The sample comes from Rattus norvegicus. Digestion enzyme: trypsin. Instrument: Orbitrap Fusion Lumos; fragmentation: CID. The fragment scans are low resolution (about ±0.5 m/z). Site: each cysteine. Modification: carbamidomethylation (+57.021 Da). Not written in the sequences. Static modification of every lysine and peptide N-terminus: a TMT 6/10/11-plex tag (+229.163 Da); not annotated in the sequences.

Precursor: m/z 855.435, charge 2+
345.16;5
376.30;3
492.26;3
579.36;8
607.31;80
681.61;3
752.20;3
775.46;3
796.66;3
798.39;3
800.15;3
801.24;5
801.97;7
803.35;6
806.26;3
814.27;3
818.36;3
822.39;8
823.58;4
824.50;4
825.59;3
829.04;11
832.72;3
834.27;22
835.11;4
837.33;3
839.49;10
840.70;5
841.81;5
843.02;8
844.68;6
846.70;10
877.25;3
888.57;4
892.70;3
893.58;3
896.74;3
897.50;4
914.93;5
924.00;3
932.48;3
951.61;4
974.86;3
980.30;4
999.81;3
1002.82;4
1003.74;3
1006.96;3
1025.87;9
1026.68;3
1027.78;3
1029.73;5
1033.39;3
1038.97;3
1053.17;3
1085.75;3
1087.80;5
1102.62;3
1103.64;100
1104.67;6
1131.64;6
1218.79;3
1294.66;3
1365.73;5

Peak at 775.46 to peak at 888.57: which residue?
The peaks are 113.11 apart, matching leucine or isoleucine (L/I) with residue mass 113.08.

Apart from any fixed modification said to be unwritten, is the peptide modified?
No.

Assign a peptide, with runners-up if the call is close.
DFDPAINEYIQR
ID confidence: almost certain, 99%

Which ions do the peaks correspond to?
y9	1103.64
b3	607.31
precursor-H2O(2+)	846.70
y6	822.39
y9+i	1104.67
b8	1131.64
y11	1365.73
b1	345.16
y6+i	823.58
b6	888.57
b5	775.46
b2	492.26
y10	1218.79
b9	1294.66

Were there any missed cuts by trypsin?
No, none.

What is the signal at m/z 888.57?
The peak at m/z 888.57 comes from b6, that is, the first 6 residues (DFDPAI), charge 1+.

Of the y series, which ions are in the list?
y6, y9, y10 and y11.

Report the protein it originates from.
Fructose-1,6-bisphosphatase 1 (Fbp1, P19112), residues 219 to 230.